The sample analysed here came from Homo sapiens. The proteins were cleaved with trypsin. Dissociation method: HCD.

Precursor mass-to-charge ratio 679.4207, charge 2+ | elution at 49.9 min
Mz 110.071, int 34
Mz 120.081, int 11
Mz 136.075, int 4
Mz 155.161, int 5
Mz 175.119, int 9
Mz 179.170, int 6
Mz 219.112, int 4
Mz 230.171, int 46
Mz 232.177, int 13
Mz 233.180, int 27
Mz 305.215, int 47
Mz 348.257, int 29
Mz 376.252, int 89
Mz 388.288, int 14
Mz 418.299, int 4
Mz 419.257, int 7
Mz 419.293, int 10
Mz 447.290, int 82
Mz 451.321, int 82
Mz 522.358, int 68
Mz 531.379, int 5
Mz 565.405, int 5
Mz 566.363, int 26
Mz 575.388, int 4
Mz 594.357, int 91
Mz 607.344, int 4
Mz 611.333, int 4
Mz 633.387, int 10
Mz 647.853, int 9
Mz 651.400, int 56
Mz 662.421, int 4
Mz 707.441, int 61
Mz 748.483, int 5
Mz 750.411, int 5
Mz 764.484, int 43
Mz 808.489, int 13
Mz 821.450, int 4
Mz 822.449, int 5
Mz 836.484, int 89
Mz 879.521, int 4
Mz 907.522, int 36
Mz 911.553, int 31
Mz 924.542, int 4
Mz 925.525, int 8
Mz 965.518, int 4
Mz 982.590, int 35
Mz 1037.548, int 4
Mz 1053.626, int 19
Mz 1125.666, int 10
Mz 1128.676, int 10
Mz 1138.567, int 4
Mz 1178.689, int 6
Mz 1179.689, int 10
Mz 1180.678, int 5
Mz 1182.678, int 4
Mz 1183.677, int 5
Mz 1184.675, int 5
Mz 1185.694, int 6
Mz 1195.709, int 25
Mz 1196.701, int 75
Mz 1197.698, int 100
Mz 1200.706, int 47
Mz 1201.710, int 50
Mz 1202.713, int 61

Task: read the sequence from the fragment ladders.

The precursor is at m/z 679.4207, its charge is 2+, and its neutral mass is 1356.827 Da.

For the y series, read from the C-terminus and start from water plus a proton (19.018):
y1 451.321: +432.303 = K(+304.21)
y2 522.358: +71.037 = A
y3 651.400: +129.042 = E
y4 764.484: +113.084 = L/I
y5 911.553: +147.069 = F
y6 982.590: +71.037 = A
Spacing between the final y ion and MH+: 375.24 = A with the terminal +304.21

b series (read from the N-terminus; start 1.007, a proton):
b1 376.252: +375.245 = A with the terminal +304.21
b2 447.290: +71.038 = A
b3 594.357: +147.067 = F
b4 707.441: +113.084 = L/I
b5 836.484: +129.043 = E
b6 907.522: +71.038 = A
Going from the last b ion to the whole peptide (MH+ minus water): 432.30 = K(+304.21)

Record: peptide [+304.2071]-AAFLEAK[+304.2071], matched; mass 1356.826 Da, calculated. Telling L from I takes more than these masses.

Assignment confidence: 99%
Interpreted peaks: {"immonium F": 120.081, "internal AF": 219.112, "cleaved tag": 305.215, "a(1)": 348.257, "b(1)": 376.252, "a(2)": 419.293, "b(2)": 447.290, "y(1)": 451.321, "y(2)": 522.358, "a(3)": 566.363, "b(3)": 594.357, "y(3)-H2O": 633.387, "y(3)": 651.400, "b(4)": 707.441, "y(4)": 764.484, "a(5)": 808.489, "b(5)": 836.484, "a(6)": 879.521, "b(6)": 907.522, "y(5)": 911.553, "y(6)": 982.590}